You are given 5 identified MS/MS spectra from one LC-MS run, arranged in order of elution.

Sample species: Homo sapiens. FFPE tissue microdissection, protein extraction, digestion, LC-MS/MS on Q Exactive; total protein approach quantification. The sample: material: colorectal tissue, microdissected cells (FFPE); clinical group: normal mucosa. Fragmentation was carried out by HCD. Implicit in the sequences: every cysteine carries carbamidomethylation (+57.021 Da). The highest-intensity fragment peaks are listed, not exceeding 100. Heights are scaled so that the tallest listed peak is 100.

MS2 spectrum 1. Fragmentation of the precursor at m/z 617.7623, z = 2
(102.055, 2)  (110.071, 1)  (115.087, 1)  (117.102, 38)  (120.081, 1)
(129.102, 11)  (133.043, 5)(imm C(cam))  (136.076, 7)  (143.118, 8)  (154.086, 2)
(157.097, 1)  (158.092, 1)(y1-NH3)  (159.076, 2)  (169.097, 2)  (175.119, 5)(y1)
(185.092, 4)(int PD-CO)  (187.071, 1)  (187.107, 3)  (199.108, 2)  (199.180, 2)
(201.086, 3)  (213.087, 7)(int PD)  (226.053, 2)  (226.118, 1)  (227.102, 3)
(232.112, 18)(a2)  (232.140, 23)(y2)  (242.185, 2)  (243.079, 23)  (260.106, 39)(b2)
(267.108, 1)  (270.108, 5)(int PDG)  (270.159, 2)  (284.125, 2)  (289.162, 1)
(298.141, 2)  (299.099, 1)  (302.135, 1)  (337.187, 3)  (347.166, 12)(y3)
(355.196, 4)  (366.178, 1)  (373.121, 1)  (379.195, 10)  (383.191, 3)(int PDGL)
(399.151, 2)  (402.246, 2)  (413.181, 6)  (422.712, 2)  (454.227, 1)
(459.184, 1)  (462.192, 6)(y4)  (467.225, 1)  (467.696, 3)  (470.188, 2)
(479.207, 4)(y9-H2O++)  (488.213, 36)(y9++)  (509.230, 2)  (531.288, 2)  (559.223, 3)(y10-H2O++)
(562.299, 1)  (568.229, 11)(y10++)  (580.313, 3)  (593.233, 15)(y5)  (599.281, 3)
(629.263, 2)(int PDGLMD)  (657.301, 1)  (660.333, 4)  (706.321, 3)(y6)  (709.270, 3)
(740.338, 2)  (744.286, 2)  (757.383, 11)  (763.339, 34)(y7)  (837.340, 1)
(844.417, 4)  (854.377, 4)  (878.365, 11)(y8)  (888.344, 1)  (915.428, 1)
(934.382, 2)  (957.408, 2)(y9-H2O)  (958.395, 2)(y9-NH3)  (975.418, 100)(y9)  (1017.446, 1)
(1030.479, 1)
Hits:
* VCPDGLMDDGR [0.99]
Theoretical neutral mass: 1233.5118 Da
Precursor mass error: -1.4 ppm

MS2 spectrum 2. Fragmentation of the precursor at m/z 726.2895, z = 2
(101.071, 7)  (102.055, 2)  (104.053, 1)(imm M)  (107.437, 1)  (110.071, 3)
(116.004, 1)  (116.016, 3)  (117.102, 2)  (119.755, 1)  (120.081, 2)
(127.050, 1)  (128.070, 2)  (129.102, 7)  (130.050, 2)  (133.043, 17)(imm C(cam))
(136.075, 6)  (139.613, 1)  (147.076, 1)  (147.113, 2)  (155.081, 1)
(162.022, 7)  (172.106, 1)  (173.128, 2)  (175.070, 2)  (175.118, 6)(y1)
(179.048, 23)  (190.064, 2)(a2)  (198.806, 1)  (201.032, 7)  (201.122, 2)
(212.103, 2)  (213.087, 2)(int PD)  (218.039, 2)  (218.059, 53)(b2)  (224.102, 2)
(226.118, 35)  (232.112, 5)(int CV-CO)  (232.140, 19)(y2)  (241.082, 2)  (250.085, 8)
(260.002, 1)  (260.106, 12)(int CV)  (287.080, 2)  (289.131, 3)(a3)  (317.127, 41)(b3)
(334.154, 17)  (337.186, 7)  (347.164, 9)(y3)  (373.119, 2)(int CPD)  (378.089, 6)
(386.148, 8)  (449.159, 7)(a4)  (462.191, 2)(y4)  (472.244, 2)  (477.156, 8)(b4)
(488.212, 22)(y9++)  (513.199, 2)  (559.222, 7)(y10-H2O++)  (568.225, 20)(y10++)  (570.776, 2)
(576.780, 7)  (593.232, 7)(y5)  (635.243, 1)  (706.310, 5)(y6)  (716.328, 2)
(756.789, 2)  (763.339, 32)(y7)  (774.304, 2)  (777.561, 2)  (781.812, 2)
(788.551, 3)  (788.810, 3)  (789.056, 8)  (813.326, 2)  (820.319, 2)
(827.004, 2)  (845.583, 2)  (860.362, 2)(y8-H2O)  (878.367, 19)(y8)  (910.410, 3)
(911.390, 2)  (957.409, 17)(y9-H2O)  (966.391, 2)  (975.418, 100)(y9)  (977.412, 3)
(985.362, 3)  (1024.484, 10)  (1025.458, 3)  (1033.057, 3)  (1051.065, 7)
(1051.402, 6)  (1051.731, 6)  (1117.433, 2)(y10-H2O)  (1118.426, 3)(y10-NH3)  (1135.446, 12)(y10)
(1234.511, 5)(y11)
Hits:
* GCVCPDGLMDDGR [0.99]
Theoretical neutral mass: 1450.5639 Da
Precursor mass error: +0.4 ppm

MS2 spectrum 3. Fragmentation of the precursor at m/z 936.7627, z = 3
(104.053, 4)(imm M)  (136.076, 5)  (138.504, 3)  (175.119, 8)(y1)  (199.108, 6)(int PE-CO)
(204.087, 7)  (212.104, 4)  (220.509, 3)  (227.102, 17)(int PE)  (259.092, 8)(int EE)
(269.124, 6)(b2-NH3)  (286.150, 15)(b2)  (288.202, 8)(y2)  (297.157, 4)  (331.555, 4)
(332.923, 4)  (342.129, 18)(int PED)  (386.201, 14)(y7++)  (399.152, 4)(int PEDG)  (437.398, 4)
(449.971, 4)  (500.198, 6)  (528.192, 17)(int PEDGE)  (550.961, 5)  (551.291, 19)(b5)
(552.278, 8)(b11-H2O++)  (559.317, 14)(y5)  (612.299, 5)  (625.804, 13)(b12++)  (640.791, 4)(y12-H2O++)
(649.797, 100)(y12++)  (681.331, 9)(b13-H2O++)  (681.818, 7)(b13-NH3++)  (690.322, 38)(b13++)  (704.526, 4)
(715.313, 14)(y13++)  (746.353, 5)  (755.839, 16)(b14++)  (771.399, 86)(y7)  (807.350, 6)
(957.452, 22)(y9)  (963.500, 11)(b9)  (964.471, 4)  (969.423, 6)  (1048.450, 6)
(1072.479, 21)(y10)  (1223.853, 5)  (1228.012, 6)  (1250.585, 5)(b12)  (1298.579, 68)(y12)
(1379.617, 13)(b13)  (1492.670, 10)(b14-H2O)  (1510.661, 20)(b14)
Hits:
* ERPPAPESVGTEEMPEDGEPDAAELR [0.90]
Theoretical neutral mass: 2807.2556 Da
Precursor mass error: +3.8 ppm

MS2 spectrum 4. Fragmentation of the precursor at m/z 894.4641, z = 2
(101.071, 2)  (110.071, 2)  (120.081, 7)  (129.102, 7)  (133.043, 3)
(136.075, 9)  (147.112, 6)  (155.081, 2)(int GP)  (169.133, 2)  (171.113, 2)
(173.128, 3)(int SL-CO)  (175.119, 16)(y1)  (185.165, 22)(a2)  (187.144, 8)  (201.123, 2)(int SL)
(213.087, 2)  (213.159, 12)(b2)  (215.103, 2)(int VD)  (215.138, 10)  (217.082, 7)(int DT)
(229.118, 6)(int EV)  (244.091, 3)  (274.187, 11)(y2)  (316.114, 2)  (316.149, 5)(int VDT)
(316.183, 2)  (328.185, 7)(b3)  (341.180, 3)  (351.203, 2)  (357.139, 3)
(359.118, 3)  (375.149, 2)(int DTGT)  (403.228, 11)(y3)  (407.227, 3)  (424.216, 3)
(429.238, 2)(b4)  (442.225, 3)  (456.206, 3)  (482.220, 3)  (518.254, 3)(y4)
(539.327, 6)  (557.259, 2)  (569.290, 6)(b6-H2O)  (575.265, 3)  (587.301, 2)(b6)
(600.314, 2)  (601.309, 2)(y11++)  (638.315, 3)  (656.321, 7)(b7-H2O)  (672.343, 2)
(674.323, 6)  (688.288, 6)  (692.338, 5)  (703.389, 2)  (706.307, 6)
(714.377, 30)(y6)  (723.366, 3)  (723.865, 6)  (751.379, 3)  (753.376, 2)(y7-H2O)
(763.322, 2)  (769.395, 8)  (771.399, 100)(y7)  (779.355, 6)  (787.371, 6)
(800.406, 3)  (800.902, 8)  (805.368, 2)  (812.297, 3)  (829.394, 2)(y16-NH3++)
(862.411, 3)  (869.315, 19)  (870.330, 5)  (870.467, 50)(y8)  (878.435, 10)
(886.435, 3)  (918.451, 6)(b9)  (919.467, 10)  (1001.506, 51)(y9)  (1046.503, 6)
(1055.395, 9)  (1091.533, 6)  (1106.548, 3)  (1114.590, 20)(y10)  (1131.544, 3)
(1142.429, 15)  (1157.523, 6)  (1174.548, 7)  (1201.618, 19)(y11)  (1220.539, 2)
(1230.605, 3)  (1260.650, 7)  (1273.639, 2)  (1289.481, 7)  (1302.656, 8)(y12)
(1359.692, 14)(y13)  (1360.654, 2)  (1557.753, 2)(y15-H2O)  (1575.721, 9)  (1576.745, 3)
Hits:
* IVDTGTSLMVGPVDEVR [0.99]
Theoretical neutral mass: 1786.9135 Da
Precursor mass error: +0.1 ppm

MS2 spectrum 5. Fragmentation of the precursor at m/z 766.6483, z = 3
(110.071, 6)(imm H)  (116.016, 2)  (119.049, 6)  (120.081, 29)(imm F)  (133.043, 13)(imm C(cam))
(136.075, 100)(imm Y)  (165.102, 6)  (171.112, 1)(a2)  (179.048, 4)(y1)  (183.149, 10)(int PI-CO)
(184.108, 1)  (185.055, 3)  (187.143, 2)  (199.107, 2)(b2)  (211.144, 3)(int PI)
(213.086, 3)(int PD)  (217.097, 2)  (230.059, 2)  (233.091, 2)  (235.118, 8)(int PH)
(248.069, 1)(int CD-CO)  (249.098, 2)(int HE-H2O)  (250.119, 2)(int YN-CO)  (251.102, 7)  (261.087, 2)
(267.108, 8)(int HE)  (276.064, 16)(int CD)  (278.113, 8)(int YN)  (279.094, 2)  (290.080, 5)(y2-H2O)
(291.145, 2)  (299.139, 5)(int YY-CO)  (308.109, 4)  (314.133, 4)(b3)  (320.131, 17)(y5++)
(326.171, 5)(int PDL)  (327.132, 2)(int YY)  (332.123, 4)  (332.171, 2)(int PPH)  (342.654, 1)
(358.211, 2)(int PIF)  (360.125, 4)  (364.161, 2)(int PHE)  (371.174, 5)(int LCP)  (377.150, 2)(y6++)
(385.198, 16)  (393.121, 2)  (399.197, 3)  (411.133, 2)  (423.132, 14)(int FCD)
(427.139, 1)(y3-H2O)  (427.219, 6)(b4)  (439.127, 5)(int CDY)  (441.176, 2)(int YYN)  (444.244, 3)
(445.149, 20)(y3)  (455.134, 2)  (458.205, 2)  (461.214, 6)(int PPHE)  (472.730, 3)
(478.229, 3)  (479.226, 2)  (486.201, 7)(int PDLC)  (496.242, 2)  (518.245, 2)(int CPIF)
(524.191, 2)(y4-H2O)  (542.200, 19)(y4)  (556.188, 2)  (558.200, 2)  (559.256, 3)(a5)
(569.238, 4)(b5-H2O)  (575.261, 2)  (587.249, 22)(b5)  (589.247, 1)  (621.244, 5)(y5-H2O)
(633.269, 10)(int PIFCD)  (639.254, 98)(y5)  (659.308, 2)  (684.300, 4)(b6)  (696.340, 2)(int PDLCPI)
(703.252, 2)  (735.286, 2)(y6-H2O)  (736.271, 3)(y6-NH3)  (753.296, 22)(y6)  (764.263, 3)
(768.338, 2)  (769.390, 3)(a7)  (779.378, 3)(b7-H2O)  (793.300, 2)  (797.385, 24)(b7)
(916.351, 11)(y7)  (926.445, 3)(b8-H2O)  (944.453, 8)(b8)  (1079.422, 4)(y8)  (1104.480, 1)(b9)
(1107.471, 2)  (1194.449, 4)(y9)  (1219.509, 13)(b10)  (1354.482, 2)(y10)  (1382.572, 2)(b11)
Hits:
* TPDLCPIFCDYYNPPHEC [0.98]
Theoretical neutral mass: 2296.9228 Da
Precursor mass error: +0.1 ppm